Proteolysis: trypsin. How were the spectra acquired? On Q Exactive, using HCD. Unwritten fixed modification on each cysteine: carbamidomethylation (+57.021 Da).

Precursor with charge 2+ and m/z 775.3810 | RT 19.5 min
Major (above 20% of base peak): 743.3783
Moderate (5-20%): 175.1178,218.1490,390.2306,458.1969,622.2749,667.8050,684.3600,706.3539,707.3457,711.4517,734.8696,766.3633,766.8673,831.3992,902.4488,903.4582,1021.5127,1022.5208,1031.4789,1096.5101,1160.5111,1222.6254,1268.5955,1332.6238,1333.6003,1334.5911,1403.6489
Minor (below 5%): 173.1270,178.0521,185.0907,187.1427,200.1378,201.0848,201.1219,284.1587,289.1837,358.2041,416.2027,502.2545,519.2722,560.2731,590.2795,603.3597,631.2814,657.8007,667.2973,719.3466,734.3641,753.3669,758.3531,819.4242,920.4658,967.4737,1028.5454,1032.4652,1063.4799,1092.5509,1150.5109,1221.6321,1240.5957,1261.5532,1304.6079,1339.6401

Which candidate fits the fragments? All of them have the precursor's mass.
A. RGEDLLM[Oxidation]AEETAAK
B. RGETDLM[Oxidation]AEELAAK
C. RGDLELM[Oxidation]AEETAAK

Best fit: A
The b and y ions that match come to 17 for A, 6 for B and 15 for C.

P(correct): 99%
Annotation:
* 200.1378 = y(2)-H2O+
* 201.1219 = y(2)-NH3+
* 218.1490 = y(2)+
* 289.1837 = y(3)+
* 390.2306 = y(4)+
* 416.2027 = b(7)++
* 458.1969 = b(4)+
* 502.2545 = y(5)-NH3+
* 519.2722 = y(5)+
* 622.2749 = b(11)-H2O++
* 631.2814 = b(11)++
* 657.8007 = b(12)-H2O++
* 684.3600 = b(6)+
* 719.3466 = y(7)+
* 743.3783 = precursor-CH4SO++
* 766.3633 = precursor-H2O++
* 766.8673 = precursor-NH3++
* 831.3992 = b(7)+
* 902.4488 = b(8)+
* 903.4582 = b(8)+ isotope
* 967.4737 = b(9)-CH4SO+
* 1031.4789 = b(9)+
* 1092.5509 = y(10)+
* 1096.5101 = b(10)-CH4SO+
* 1160.5111 = b(10)+
* 1261.5532 = b(11)+
* 1268.5955 = b(12)-CH4SO+
* 1304.6079 = a(12)+
* 1332.6238 = b(12)+
* 1339.6401 = b(13)-CH4SO+
* 1403.6489 = b(13)+